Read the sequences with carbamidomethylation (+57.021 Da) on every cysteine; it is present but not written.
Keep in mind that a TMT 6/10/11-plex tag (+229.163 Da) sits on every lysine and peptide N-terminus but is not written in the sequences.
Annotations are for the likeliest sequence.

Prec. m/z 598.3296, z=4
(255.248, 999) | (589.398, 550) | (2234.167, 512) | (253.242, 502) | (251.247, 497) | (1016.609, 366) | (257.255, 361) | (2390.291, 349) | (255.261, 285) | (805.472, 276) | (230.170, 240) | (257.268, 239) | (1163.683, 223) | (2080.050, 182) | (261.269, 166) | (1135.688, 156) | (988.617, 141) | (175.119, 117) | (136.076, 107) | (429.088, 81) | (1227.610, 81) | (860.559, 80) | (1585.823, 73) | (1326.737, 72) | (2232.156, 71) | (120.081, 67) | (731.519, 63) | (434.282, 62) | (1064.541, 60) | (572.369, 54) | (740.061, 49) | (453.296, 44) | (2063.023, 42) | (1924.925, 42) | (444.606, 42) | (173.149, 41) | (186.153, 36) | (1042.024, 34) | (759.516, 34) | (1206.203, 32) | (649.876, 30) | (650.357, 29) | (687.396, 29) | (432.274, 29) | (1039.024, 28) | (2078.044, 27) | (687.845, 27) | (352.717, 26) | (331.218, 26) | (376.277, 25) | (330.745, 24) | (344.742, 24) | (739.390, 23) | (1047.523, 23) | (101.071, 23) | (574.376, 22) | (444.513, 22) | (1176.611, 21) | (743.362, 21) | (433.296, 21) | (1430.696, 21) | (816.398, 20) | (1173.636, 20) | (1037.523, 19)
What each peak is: y(1) +R at 175.119, y(3) +GK at 589.398, y(4)^2 +D at 352.717, y(5) +T at 805.472, y(8) +SGD at 1064.541, y(9) +Y at 1227.610, y(10)^2 +F at 687.845, y(12)^2 +EQ at 816.398, b(1) +T at 331.218, b(2)^2 +K at 344.742, b(3) +A at 759.516, b(5) +EQ at 1016.609, b(6) +F at 1163.683, b(7) +Y at 1326.737, b(10) +SGD at 1585.823, b(14)^3 at 739.390, y(3)-17 at 572.369, y(4)-17 at 687.396, y(8)-17 at 1047.523, y(11)-17^2 at 743.362, a(3) at 731.519, a(5) at 988.617, a(6) at 1135.688, precursor at 2390.291, imm(Q) at 101.071, imm(F) at 120.081, imm(Y) at 136.076, intact tag at 230.170
Shortlist:
* TKAEQFYSGDTDGKR 99%
Elemental formula: C96[13C]12H171N24[15N]3O33
Calculated monoisotopic mass: 2389.2846 Da
Mass error: +2.0 ppm
Intensity explained: 41%
Cleavages seen: 10 of 14
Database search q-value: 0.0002
Source protein: 2-oxoglutarate dehydrogenase complex component E1 (A0A3Q2CVA0)
Neutral mass: 2389.289 Da
Residues whose order the peaks leave open: E4-Q5, S8-D10, G13-K14

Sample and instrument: The biological material was derived from Cyprinodon variegatus. Sample details: run type: fraction series; material: liver; sex: male; TMT mix: 5 ethinyl estradiol 100 ng/L pools and 5 solvent control (DMSO) pools; time: 7 days exposure. Proteolysis: trypsin. Instrument | LTQ Orbitrap Elite.